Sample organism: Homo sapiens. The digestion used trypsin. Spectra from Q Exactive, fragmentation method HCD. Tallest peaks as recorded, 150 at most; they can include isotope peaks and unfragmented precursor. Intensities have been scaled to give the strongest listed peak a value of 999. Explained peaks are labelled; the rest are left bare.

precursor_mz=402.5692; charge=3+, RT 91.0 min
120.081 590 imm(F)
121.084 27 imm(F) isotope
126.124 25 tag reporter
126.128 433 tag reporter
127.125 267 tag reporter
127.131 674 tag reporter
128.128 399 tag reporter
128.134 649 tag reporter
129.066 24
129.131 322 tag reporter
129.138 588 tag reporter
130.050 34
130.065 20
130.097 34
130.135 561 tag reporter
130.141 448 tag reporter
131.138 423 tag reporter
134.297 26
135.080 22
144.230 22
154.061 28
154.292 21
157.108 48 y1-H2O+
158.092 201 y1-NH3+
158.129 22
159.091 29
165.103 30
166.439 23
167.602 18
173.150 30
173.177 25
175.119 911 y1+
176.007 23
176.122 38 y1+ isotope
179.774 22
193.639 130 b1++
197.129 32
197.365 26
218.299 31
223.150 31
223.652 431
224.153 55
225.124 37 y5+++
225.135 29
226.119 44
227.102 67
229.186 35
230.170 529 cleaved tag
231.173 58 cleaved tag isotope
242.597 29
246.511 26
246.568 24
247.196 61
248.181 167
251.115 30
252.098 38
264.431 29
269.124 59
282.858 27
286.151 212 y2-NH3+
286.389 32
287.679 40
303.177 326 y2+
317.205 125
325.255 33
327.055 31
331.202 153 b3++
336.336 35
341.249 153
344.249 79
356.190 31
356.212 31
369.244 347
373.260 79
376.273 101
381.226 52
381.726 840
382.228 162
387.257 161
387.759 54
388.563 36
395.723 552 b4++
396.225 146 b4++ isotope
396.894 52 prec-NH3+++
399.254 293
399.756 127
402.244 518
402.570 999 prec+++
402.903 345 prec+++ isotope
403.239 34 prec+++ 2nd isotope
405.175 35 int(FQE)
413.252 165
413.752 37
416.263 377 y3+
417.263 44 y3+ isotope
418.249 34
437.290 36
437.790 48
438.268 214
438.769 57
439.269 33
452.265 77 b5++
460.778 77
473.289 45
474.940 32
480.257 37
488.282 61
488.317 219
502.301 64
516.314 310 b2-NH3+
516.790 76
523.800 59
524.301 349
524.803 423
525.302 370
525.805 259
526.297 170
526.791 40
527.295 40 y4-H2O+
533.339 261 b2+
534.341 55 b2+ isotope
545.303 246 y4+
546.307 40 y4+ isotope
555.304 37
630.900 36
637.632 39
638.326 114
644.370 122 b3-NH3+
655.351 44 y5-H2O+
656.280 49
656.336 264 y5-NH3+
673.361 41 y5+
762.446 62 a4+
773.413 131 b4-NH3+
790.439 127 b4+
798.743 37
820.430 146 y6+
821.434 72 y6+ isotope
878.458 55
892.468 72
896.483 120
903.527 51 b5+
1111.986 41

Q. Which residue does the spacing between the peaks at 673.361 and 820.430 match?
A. Observed 147.069, residue mass 147.068, matched to phenylalanine (F).

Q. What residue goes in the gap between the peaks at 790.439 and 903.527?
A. Here the gap is 113.088, a match for leucine or isoleucine (L/I) with its residue mass of 113.084.

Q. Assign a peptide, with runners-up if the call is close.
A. (+229.16)-RFQELQR
Confidence: 0.99